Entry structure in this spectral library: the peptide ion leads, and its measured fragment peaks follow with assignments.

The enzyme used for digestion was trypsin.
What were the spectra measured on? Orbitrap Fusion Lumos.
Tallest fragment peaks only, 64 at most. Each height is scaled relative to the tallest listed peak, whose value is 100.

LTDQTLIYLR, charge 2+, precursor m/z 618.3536
101.07 | 4 <imm. Q>
110.07 | 2
125.11 | 4
133.06 | 4
142.12 | 14
152.11 | 7
169.13 | 6
171.08 | 2
175.12 | 17 <y1>
178.21 | 2
187.14 | 36 <a2>
189.09 | 2 <internal TD-CO>
197.13 | 9 <b2-H2O>
212.10 | 2 <internal QT-H2O>
215.14 | 24 <b2>
217.08 | 5 <internal TD>
227.07 | 3
230.11 | 2 <internal QT>
244.09 | 10 <internal DQ>
249.16 | 2 <internal IY-CO>
271.18 | 4 <y2-NH3>
277.15 | 2 <internal IY>
288.20 | 9 <y2>
310.10 | 2
312.15 | 8 <b3-H2O>
327.13 | 7 <internal TDQ-H2O>
328.11 | 3
328.22 | 2 <internal TLI>
330.17 | 4 <b3>
345.14 | 10 <internal TDQ>
347.19 | 6
390.24 | 2 <internal LIY>
411.15 | 2
411.26 | 2
413.20 | 2
428.18 | 3
434.24 | 5 <y3-NH3>
440.21 | 4 <b4-H2O>
446.19 | 2 <internal TDQT>
451.27 | 40 <y3>
458.22 | 5 <b4>
524.24 | 3
541.26 | 4 <b5-H2O>
542.25 | 2
559.27 | 4 <b5>
564.35 | 46 <y4>
571.31 | 2
654.34 | 3 <b6-H2O>
672.36 | 2 <b6>
677.43 | 53 <y5>
760.47 | 4 <y6-H2O>
778.48 | 74 <y6>
870.52 | 2
888.53 | 12 <y7-H2O>
889.52 | 18 <y7-NH3>
906.54 | 41 <y7>
1003.56 | 5 <y8-H2O>
1004.55 | 7 <y8-NH3>
1005.54 | 2
1021.57 | 100 <y8>
1104.61 | 7 <y9-H2O>
1122.61 | 36 <y9>
1132.60 | 5
1235.79 | 9
Match confidence: almost certain, 99%

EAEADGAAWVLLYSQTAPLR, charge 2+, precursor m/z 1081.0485
101.51 | 4
102.06 | 6 <a1>
107.25 | 6
116.06 | 7
122.37 | 6
125.16 | 7
128.80 | 7
150.65 | 8
175.12 | 12 <y1>
182.19 | 10
183.08 | 12 <b2-H2O>
201.09 | 13 <b2>
355.12 | 10
368.23 | 12 <y3-NH3>
385.26 | 30 <y3>
426.16 | 13
456.29 | 18 <y4>
555.21 | 12 <b6-H2O>
582.20 | 10
626.24 | 12 <b7-H2O>
697.28 | 16 <b8-H2O>
772.43 | 29 <y7>
935.50 | 78 <y8>
1048.58 | 50 <y9>
1161.65 | 85 <y10>
1260.73 | 56 <y11>
1261.72 | 23
1446.81 | 100 <y12>
1517.87 | 40 <y13>
1530.15 | 12
1588.88 | 11 <y14>
Match confidence: almost certain, 99%

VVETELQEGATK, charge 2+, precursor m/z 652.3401
102.05 | 5 <imm. E>
107.66 | 2
110.07 | 2
129.10 | 8 <y1-H2O>
130.09 | 2 <y1-NH3>
140.07 | 2
147.11 | 9 <y1>
148.13 | 5
152.06 | 3
154.81 | 2
171.15 | 100 <a2>
173.13 | 3
175.12 | 3
178.21 | 4
185.09 | 3
195.07 | 3
199.14 | 41 <b2>
201.12 | 6 <internal VE-CO>
203.10 | 4 <internal ET-CO>
208.19 | 2
213.09 | 7 <internal ET-H2O>
229.08 | 4
229.12 | 6 <internal VE>
231.10 | 6 <internal ET>
240.13 | 3
242.15 | 3 <internal LQ>
248.16 | 6 <y2>
258.11 | 3 <internal QE>
290.86 | 2
310.18 | 6 <b3-H2O>
311.18 | 7
315.17 | 2
319.20 | 4 <y3>
324.12 | 4
324.16 | 3
325.16 | 4
328.19 | 7 <b3>
342.13 | 6
342.17 | 9
353.22 | 3
376.22 | 23 <y4>
411.22 | 3 <b4-H2O>
429.24 | 3 <b4>
455.21 | 4
487.24 | 3 <y5-H2O>
505.26 | 26 <y5>
511.30 | 4
593.81 | 4 <y11-H2O++>
615.31 | 3 <y6-H2O>
616.30 | 12 <y6-NH3>
633.32 | 24 <y6>
643.83 | 4 <p-NH3++>
746.40 | 29 <y7>
857.43 | 4 <y8-H2O>
875.45 | 24 <y8>
933.43 | 3
958.48 | 3 <y9-H2O>
976.49 | 53 <y9>
1070.54 | 3
1087.53 | 12 <y10-H2O>
1088.52 | 10 <y10-NH3>
1105.53 | 74 <y10>
1204.60 | 9 <y11>
Match confidence: almost certain, 99%

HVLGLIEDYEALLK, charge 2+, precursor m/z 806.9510
110.07 | 36 <imm. H>
129.10 | 10 <y1-H2O>
136.08 | 30 <imm. Y>
147.11 | 9 <y1>
148.15 | 7
175.12 | 27
178.19 | 15
183.15 | 13
201.12 | 7
208.16 | 9
209.14 | 100 <a2>
211.14 | 9
228.11 | 8
233.13 | 38
237.13 | 82 <b2>
240.17 | 8
242.15 | 7
260.20 | 12 <y2>
270.11 | 24
288.21 | 9
332.21 | 32 <b3-H2O>
350.22 | 15 <b3>
351.48 | 8
365.35 | 7
382.69 | 8
383.19 | 8
444.31 | 11 <y4>
452.18 | 14
487.29 | 39
520.33 | 12 <b5>
548.36 | 8
585.30 | 8 <b10++>
586.37 | 30
591.35 | 9
635.86 | 10
641.35 | 9
652.30 | 18
699.46 | 30
736.42 | 12 <y6>
765.39 | 38
814.48 | 53
819.46 | 22
877.46 | 9
885.51 | 24
891.43 | 11
947.52 | 47
972.56 | 27
980.49 | 17 <y8>
1004.50 | 18
1034.48 | 16
1060.60 | 26
1087.57 | 15
1093.58 | 17 <y9>
1117.58 | 13
1147.58 | 12
1173.68 | 11
1240.62 | 19 <b11>
1263.69 | 28 <y11>
1270.73 | 23
1325.71 | 9 <a12>
1353.70 | 10 <b12>
1376.77 | 88 <y12>
1475.82 | 11 <y13>
1477.35 | 10
Match confidence: almost certain, 99%

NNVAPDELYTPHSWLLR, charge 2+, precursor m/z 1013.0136
167.04 | 2
175.12 | 7 <y1>
178.19 | 2
184.07 | 10
185.09 | 2 <internal PD-CO>
186.12 | 2 <internal NV-CO>
195.04 | 4
201.10 | 6 <a2>
211.08 | 2 <b2-H2O>
212.07 | 17 <b2-NH3>
213.09 | 9 <internal PD>
214.12 | 2 <internal NV>
229.09 | 92 <b2>
235.12 | 4 <internal PH>
266.11 | 3
283.14 | 7
285.16 | 2 <internal NVA>
288.20 | 2 <y2>
294.11 | 2
300.17 | 6 <a3>
310.15 | 3 <b3-H2O>
311.13 | 13 <b3-NH3>
313.15 | 3
328.16 | 72 <b3>
342.13 | 21 <internal PDE>
354.18 | 5
358.16 | 3 <internal DEL>
382.17 | 4 <b4-NH3>
399.20 | 7 <b4>
401.29 | 3 <y3>
413.17 | 4 <internal APDE>
427.22 | 4
455.21 | 11 <internal PDEL>
498.25 | 2
508.23 | 3
526.25 | 2
587.37 | 6 <y4>
590.28 | 2
618.28 | 3 <internal PDELY>
621.31 | 3 <internal PHSWL>
674.40 | 10 <y5>
701.31 | 3
719.32 | 2 <internal PDELYT>
734.40 | 2 <internal PHSWLL>
811.46 | 5 <y6>
848.48 | 2
891.48 | 6 <y7-NH3>
908.51 | 73 <y7>
965.53 | 6
1009.55 | 31 <y8>
1172.62 | 39 <y9>
1285.71 | 10 <y10>
1286.70 | 10
1396.74 | 4 <y11-H2O>
1414.75 | 23 <y11>
1512.74 | 2 <y12-NH3>
1529.76 | 4 <y12>
1530.74 | 4
1583.81 | 3
1608.81 | 2 <y13-H2O>
1609.83 | 4
1626.82 | 100 <y13>
1697.86 | 17 <y14>
1699.85 | 4
Match confidence: almost certain, 99%